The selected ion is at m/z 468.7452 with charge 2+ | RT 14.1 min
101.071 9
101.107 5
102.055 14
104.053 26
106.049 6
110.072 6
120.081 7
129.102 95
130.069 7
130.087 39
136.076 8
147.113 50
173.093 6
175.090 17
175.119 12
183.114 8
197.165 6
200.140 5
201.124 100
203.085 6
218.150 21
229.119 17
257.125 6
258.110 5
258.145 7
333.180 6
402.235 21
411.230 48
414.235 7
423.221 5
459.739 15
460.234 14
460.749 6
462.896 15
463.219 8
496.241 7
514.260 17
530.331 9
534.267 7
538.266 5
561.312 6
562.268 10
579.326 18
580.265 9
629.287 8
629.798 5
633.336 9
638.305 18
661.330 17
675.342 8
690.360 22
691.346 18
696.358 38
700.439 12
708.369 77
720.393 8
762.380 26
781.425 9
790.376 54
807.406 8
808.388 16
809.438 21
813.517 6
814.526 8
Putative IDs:
1. DLERFEK: 0.99
Modified residues: none
Chemical formula: C41H65N11O14
Theoretical neutral mass: 935.4712 Da
Precursor error: +4.9 ppm
Intensity explained: 61%
Source protein: Conserved hypothetical archaeal protein (MMP0239, Q6M0N1)
Protein positions: 50-56
Measured neutral mass: 935.476 Da
Stretches of unproven order: none
Labelled peaks: 201.124 (a2+); 129.102 (y1-H2O+); 708.369 (y5+); 790.376 (b6+); 147.113 (y1+); 411.230 (y6++); 130.087 (y1-NH3+); 762.380 (a6+); 690.360 (y5-H2O+); 691.346 (y5-NH3+); 579.326 (y4+); 661.330 (b5+); 514.260 (b4+); 229.119 (b2+); 459.739 (precursor-H2O++); 460.234 (precursor-NH3++); 102.055 (Imm-E); 633.336 (a5+); 258.145 (y2-H2O+); 120.081 (Imm-F); 561.312 (y4-H2O+); 101.107 (Imm-K); 423.221 (y3+)
Likely interfering peptide: MAEGAQLAVKPSAK [z=3] - 203.085 (b2+); 218.150 (y2+); 402.235 (y4+); 530.331 (y5+); 700.439 (y7+); 813.517 (y8+)

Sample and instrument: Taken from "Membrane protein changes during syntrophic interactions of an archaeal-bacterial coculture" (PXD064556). The study covers Nitratidesulfovibrio vulgaris str. Hildenborough and Methanococcus maripaludis S2. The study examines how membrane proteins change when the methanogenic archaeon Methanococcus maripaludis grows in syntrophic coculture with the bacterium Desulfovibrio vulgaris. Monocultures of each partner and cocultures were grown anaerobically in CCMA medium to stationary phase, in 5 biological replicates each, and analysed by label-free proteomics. Sample details: treatment: monoculture; material: whole cells; medium: CCMA medium, anaerobic, 37 °C; time: stationary phase. The digestion used trypsin. Fragmentation: HCD; instrument: Orbitrap Exploris 480.